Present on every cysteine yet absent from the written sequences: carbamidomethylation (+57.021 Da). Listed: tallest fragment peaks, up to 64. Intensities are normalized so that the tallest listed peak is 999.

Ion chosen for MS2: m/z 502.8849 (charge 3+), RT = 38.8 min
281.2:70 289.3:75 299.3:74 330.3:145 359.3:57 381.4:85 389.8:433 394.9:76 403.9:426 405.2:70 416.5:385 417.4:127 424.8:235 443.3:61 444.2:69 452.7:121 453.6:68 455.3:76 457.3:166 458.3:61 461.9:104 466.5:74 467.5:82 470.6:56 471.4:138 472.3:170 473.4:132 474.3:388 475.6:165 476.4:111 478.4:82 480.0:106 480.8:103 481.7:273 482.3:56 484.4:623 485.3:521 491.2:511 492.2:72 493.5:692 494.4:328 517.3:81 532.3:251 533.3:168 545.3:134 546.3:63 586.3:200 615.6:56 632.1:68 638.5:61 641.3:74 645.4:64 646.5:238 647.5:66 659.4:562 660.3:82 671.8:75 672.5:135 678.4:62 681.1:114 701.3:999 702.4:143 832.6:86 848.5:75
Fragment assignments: 330.3 is b3 or b6^2; 403.9 is b7^2; 424.8 is y6^2; 457.3 is y3; 458.3 is y3+i; 481.7 is y7^2; 545.3 is b5; 546.3 is b5+i; 586.3 is y4; 641.3 is b6-18; 659.4 is b6; 660.3 is b6+i; 671.8 is b11-18^2; 681.1 is b11^2; 701.3 is y5; 702.4 is y5+i; 848.5 is y6
Leading candidate: LTDSQNFDEYM(ox)K
Posterior probability: 99%
Formula: C64H95N15O25S
Monoisotopic mass: 1505.6344 Da
Precursor error: -1.0 ppm
Matched intensity: 33%
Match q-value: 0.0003
Protein's organism: Mus musculus
Measured neutral mass: 1505.633 Da
Residues whose order the peaks leave open: L1-Q5, Y10-M11

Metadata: Sample species: Mus musculus. Experimental condition: run type: fraction series; material: brain; extract: whole proteome, in-gel tryptic digest; fraction: 12. The proteins underwent trypsin digestion. Spectra were recorded on LTQ Orbitrap using CID fragmentation. The fragment scans are low resolution (about ±0.5 m/z).